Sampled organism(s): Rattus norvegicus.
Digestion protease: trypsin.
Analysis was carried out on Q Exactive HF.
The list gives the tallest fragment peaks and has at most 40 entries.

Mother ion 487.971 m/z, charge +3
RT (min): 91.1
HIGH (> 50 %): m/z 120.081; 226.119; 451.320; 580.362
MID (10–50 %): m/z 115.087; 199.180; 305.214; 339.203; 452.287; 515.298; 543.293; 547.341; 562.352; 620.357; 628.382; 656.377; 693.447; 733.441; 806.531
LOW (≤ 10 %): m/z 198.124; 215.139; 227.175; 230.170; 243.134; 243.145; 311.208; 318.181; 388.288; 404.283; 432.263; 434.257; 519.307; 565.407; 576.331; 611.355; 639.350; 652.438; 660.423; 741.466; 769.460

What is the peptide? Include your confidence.
LGFPQILLEK[TMTpro]
Chance of being right: 0.99

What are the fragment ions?
immonium F	120.081
PQ-CO internal	198.124
IL-CO internal	199.180
LE-CO internal	215.139
PQ internal	226.119
IL internal	227.175
LE internal	243.134
intact tag	305.214
b3	318.181
PQI internal	339.203
y1	451.320
PQIL internal	452.287
a5	515.298
b5	543.293
y2-H2O	562.352
y2	580.362
a6	628.382
b6-NH3	639.350
b6	656.377
y3	693.447
a7	741.466
b7	769.460
y4	806.531

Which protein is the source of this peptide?
Rho GTPase-activating protein 39 (Arhgap39, A6HSD4), residues 620 to 629.

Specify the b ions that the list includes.
b3, b5, b6 and b7.

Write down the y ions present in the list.
y1, y2, y3 and y4.